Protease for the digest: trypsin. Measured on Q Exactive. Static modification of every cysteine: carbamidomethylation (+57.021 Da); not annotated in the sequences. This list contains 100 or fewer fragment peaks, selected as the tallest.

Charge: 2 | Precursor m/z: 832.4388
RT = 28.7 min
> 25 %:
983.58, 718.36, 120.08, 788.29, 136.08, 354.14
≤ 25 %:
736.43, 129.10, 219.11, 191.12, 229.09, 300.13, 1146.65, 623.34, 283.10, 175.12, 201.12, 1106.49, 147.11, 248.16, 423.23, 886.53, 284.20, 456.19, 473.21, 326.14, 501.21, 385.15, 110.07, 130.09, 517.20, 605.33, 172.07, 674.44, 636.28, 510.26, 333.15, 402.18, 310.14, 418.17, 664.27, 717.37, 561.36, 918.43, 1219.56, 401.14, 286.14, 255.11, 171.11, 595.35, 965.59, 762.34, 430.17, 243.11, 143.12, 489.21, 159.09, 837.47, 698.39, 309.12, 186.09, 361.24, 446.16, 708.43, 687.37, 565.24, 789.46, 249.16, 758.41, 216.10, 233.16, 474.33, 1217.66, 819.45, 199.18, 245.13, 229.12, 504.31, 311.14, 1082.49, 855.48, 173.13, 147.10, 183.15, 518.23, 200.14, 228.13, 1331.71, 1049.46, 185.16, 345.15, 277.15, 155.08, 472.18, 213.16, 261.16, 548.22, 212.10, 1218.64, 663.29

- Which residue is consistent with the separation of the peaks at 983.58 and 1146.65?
  The peaks are 163.07 apart, matching tyrosine (Y) with residue mass 163.06.

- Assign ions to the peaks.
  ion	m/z
y9	983.58
imm(F)	120.08
imm(Y)	136.08
y1-H2O	129.10
b2	219.11
a2	191.12
internal NGG	229.09
internal ANGG	300.13
y10	1146.65
internal PPDLSL	623.34
y1	147.11
y2	248.16
internal PPDL	423.23
y8	886.53
b6-NH3	501.21
y1-NH3	130.09
y6	674.44
internal PPDLS	510.26
b3	333.15
internal PPD	310.14
b7-NH3	664.27
y5	561.36
b5-NH3	430.17
internal ANG	243.11
internal GGA	186.09
y3	361.24
y7	789.46
y4	474.33
y11	1217.66
b6	518.23
y13	1331.71
b7-H2O	663.29

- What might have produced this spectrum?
  FANGGAYPPDLSLITK, near certain, 99%

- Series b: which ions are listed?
  b2, b3 and b6.